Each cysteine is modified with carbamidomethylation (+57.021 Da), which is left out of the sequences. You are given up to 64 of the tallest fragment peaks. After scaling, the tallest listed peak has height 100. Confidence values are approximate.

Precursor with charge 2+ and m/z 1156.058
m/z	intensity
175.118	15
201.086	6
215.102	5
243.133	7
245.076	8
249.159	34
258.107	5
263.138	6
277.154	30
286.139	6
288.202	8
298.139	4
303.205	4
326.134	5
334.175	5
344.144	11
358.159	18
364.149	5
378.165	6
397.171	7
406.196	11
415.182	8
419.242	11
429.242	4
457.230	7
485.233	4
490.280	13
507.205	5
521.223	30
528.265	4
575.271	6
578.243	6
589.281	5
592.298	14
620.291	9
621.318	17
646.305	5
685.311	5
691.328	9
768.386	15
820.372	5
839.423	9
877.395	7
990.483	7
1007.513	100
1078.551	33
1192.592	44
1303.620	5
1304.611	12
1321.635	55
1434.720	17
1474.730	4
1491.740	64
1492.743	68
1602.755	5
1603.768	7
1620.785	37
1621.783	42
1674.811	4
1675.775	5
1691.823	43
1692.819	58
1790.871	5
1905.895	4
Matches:
  YLEDVAEGLENAPAAFMAMLR - near certain, 99%
Elemental formula: C102H159N25O32S2; Theoretical neutral mass: 2310.1024 Da; Cleavages seen: 18 of 20; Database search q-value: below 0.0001; From protein: NADP-dependent oxidoreductase, L4bD family (SPO3013, Q5LP39); Residues: 314-334; Precursor neutral mass: 2310.101 Da; Order not fixed by the main ion series: Y1-L2, P13-A14
Marked peaks:
175.118	15	y_1
201.086	6	AE internal
215.102	5	DV internal
243.133	7	LE internal
245.076	8	ED internal
249.159	34	a_2
258.107	5	AEG internal
263.138	6	unknown
277.154	30	b_2
286.139	6	DVA internal
288.202	8	y_2
298.139	4	unknown
303.205	4	unknown
326.134	5	EDV-H2O internal
334.175	5	unknown
344.144	11	EDV internal
358.159	18	LED internal
364.149	5	unknown
378.165	6	unknown
397.171	7	unknown
406.196	11	b_3
415.182	8	EDVA internal
419.242	11	y_3
429.242	4	unknown
457.230	7	LEDV internal
485.233	4	unknown
490.280	13	y_4
507.205	5	unknown
521.223	30	b_4
528.265	4	unknown
575.271	6	unknown
578.243	6	unknown
589.281	5	PAAFMA internal
592.298	14	a_5
620.291	9	b_5
621.318	17	y_5
646.305	5	unknown
685.311	5	unknown
691.328	9	b_6
768.386	15	y_6
820.372	5	b_7
839.423	9	y_7
877.395	7	b_8
990.483	7	b_9
1007.513	100	y_9
1078.551	33	y_10
1192.592	44	y_11
1303.620	5	y_12-H2O
1304.611	12	unknown
1321.635	55	y_12
1434.720	17	y_13
1474.730	4	unknown
1491.740	64	y_14
1492.743	68	y_14 M+1
1602.755	5	unknown
1603.768	7	y_15-NH3
1620.785	37	y_15
1621.783	42	y_15 M+1
1674.811	4	unknown
1675.775	5	unknown
1691.823	43	y_16
1692.819	58	y_16 M+1
1790.871	5	unknown
1905.895	4	unknown

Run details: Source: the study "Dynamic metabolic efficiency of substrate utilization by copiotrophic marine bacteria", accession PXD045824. Species in the dataset: Alteromonas macleodii and Ruegeria pomeroyi DSS-3. The enzyme used for digestion was trypsin. Acquisition was done on Orbitrap Fusion.